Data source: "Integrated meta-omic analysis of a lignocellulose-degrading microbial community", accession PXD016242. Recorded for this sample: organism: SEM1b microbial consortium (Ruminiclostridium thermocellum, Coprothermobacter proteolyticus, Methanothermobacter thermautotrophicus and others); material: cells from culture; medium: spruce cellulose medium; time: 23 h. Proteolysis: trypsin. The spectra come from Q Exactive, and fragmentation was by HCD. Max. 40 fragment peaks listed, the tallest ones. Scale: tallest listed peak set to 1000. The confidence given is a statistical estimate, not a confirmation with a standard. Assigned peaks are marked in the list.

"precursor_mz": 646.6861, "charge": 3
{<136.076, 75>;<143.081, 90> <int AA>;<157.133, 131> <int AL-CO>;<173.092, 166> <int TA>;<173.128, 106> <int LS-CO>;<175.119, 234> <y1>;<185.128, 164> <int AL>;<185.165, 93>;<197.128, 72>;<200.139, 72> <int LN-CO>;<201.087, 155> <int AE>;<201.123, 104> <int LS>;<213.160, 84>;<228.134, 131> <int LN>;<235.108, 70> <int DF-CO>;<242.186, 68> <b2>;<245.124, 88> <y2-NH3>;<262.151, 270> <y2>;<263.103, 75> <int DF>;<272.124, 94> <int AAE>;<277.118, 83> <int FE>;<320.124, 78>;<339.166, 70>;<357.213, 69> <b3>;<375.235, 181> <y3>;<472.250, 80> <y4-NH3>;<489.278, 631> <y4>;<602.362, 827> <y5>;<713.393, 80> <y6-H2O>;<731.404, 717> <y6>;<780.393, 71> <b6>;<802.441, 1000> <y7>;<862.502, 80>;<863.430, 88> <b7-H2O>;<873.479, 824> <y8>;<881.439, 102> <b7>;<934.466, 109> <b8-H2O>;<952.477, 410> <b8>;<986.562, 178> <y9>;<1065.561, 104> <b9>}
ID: IKDFFETALAAELNLSR
P(correct): 99%
Next best: none in contention
Chemical formula: C88H140N22O27 | Monoisotopic mass: 1937.0258 Da | Mass error: +5.5 ppm | Cleavages seen: 13 of 16 | From protein: Aspartate--ammonia ligase (asnA, A3DBI1) | Position in protein: 30-46 | Taxon: Acetivibrio thermocellus | Observed mass: 1937.036 Da | Stretches of unproven order: I1-K2, F4-E6